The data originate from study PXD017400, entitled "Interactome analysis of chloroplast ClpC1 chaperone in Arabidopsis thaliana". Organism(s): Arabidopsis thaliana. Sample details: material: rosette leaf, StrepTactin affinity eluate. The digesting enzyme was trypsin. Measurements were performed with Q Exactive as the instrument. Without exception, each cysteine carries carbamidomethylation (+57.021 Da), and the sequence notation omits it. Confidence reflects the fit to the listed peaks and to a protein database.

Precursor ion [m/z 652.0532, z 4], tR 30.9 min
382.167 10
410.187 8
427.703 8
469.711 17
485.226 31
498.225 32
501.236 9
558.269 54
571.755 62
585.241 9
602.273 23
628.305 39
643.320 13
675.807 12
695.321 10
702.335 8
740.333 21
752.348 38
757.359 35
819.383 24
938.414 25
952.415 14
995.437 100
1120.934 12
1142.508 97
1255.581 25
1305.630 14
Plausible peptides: {"DRQKDNPDYAFLFGGEGHGYYR": 0.99}
Modified residues: none
Elemental formula: C117H161N33O36
Intensity explained: 89%
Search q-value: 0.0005
From protein: SUPPRESSOR-OF-WHITE-APRICOT/SURP RNA-binding domain containing protein 1 (SWAP1, O49570)
Protein's organism: Arabidopsis thaliana
Order taken from the database: D1-D5, Y9-A10, G15-E16, Y20-R22
Marked peaks: 427.70: b7++, 469.71: y8++, 485.23: b8++, 498.23: y9++, 501.24: y3, 558.27: y4, 571.76: y10++, 602.27: b10++, 628.31: y11++, 643.32: b5, 675.81: b11++, 695.32: y5, 740.33: b6-NH3, 752.35: y6, 757.36: b6, 938.41: y8, 952.42: b8-NH3, 995.44: y9, 1142.51: y10, 1255.58: y11